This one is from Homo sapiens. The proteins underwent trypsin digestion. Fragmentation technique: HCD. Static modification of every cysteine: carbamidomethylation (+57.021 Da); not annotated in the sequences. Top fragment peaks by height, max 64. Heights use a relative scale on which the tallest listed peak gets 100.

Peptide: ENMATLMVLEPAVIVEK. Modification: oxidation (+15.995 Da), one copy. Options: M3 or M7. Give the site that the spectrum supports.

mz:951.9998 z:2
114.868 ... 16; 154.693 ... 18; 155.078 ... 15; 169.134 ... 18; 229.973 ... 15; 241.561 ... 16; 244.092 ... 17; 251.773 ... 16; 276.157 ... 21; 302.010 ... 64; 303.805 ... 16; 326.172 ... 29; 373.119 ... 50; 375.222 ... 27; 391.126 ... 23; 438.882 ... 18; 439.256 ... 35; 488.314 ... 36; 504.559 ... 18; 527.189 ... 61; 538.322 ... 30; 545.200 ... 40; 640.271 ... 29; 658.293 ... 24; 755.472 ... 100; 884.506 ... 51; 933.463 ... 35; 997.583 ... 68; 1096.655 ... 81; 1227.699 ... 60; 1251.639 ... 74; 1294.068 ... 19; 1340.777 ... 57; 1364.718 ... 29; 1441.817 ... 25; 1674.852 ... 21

ENM(ox)ATLMVLEPAVIVEK, with M3 as the site. The assignment to M3 agrees with y11+ at 1227.699, y12+ at 1340.777 and y13+ at 1441.817, while the assignment to M7 does not.

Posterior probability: 99%
Interpreted peaks: 276.157: y2+, 375.222: y3+, 488.314: y4+, 755.472: y7+, 884.506: y8+, 997.583: y9+, 1096.655: y10+, 1227.699: y11+, 1340.777: y12+, 1441.817: y13+, 244.092: b2+, 391.126: b3+, 373.119: b3-H2O+, 545.200: b5-H2O+, 658.293: b6-H2O+, 439.256: internal-VLEP